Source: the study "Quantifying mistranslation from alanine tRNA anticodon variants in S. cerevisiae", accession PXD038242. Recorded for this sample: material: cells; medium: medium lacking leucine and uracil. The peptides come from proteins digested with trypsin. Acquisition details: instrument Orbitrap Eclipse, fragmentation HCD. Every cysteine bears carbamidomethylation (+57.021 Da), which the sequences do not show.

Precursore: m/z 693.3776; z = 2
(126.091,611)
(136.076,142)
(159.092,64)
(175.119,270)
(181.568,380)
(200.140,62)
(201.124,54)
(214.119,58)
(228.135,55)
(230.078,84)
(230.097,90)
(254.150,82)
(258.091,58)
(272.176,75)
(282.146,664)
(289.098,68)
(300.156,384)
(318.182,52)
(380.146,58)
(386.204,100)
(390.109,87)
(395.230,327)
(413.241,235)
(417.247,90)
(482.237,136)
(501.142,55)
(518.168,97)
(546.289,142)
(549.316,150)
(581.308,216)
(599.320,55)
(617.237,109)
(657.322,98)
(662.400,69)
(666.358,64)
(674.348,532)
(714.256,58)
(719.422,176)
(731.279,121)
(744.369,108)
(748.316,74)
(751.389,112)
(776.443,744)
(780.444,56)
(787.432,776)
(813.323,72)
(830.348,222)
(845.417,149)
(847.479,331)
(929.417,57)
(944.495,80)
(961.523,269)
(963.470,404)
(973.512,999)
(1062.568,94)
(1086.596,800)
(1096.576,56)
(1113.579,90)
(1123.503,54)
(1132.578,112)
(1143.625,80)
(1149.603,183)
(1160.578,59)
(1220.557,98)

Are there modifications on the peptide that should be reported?
Yes. Mods: acetylation on K2.

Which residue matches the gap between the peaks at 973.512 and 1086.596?
The peaks are 113.084 apart, matching leucine or isoleucine (L/I) with residue mass 113.084.

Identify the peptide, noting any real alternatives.
EK(ac)LWIQELER [confident, 99%]

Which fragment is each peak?
175.12  y_1
417.25  y_3
546.29  y_4
674.35  y_5
787.43  y_6
973.51  y_7
1086.60  y_8
300.16  b_2
413.24  b_3
599.32  b_4
657.32  y_5-NH3
282.15  b_2-H2O
395.23  b_3-H2O
581.31  b_4-H2O
126.09  imm K(ac)-NH3
159.09  imm W

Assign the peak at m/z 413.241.
At m/z 413.241 the ion is b_3, which denotes the first 3 residues (EKL), charge 1+.